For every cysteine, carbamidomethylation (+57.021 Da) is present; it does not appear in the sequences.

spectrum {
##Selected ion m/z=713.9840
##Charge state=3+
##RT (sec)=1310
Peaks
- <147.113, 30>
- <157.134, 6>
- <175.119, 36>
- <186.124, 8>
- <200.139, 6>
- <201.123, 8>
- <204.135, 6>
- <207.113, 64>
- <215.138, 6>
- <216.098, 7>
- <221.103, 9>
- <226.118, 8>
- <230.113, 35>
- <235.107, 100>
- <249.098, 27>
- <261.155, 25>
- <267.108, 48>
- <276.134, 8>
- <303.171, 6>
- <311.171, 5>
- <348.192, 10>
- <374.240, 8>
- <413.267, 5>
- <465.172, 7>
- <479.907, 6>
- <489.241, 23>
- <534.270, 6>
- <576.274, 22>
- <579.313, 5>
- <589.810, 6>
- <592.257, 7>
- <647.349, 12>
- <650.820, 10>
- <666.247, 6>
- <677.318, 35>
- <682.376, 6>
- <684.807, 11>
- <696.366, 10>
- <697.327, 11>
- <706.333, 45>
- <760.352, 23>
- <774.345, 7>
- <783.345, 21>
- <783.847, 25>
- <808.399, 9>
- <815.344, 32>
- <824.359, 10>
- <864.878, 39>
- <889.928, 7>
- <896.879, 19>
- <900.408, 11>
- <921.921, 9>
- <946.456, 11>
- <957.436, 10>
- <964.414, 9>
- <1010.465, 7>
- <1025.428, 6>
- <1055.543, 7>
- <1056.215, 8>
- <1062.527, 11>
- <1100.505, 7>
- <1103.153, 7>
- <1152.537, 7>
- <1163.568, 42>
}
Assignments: 175.119 y1 +R, 489.241 y5, 576.274 y6 +S, 677.318 y7 +T, 824.359 y8 +M(+15.99), 1010.465 y10 +SV, 684.807 y13^2+ +DDK, 815.344 y15^2+ +NM(+15.99), 896.879 y16^2+ +Y, 235.107 b2 +YA, 348.192 b3 +L, 946.456 y10-64, 783.345 y15-64^2+, 864.878 y16-64^2+, 207.113 a2, 783.847 y15-64^2+ iso1
Putative IDs: {"YALYNM(+15.99)DDKSVM(+15.99)TSGGAER": "99%"}
Modifications: oxidation on M6 and oxidation on M12
Precursor error: +2.5 ppm
Observed mass: 2138.930 Da

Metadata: The proteins had been digested by trypsin. Tandem mass spectra were obtained on Q Exactive HF.